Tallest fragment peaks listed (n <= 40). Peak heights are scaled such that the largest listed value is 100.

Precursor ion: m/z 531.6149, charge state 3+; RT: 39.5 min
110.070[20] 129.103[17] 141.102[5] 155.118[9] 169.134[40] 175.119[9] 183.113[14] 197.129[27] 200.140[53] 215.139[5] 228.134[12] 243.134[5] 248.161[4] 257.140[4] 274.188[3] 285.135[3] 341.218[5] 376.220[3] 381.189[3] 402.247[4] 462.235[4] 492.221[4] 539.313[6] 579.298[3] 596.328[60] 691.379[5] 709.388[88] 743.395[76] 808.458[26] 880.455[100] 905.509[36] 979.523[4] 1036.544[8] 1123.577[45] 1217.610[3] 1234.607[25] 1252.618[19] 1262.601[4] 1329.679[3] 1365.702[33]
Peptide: NLLESGVHFGHQVR
Reliability: 99%
Modifications: none | Chemical formula: C70H109N23O20 | Matched intensity: 62% | Backbone bonds with an ion: 11 of 13
Fragment annotation: 110.07 (immonium H); 175.12 (y1+); 200.14 (a2+); 215.14 (internal LE-CO); 228.13 (b2+); 243.13 (internal LE); 257.14 (internal HF-CO); 274.19 (y2+); 285.14 (internal HF); 341.22 (b3+); 381.19 (internal SGVH); 402.25 (y3+); 579.30 (y5-NH3+); 596.33 (y5+); 743.40 (y6+); 880.46 (y7+); 979.52 (y8+); 1036.54 (y9+); 1123.58 (y10+); 1234.61 (y11-H2O+); 1252.62 (y11+); 1365.70 (y12+)
Likely also present: GVPVIGYQTK (2+, m/z 531.30): 248.16 (y2+); 376.22 (y3+); 709.39 (y6+); 808.46 (y7+); 905.51 (y8+)

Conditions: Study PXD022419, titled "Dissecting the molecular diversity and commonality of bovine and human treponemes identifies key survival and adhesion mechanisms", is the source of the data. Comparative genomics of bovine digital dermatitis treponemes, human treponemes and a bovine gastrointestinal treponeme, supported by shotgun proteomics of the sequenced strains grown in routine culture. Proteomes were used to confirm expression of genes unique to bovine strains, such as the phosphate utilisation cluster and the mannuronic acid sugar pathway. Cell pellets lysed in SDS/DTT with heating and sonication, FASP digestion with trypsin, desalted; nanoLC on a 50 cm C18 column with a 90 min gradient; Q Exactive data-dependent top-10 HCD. Conditions of this sample: organism: Treponema phagedenis; material: cell pellet. The protease here was trypsin. The spectra were recorded on Q Exactive.